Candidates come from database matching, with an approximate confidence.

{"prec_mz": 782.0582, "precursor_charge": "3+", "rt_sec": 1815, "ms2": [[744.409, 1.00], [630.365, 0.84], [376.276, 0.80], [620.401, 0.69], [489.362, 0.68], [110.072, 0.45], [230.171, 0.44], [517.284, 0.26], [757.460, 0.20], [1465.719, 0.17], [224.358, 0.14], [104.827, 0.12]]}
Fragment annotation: 376.276 y1, 489.362 y2, 620.401 y3, 757.460 y4, 517.284 b3, 630.365 b4, 744.409 b5, 110.072 immonium H, 230.171 intact tag
Candidate: [TMT6plex]-ESALNPGNEEMGEHMIK[TMT6plex] - high, 90%
Modified residues: a TMT 6/10/11-plex tag on the N-terminus and a TMT 6/10/11-plex tag on K17; Elemental formula: C93[13C]8H164N24[15N]2O33S2; Precursor mass error: -3.3 ppm; Matched intensity: 93%; Cleavages seen: 7 of 16; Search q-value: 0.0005; Specificity: one end was not made by the enzyme

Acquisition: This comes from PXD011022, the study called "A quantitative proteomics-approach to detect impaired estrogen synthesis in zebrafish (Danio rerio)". The sample comes from Danio rerio. Conditions of this sample: material: liver; time: 21 days exposure. Peptides were generated by digestion with trypsin. What were the spectra measured on? Q Exactive.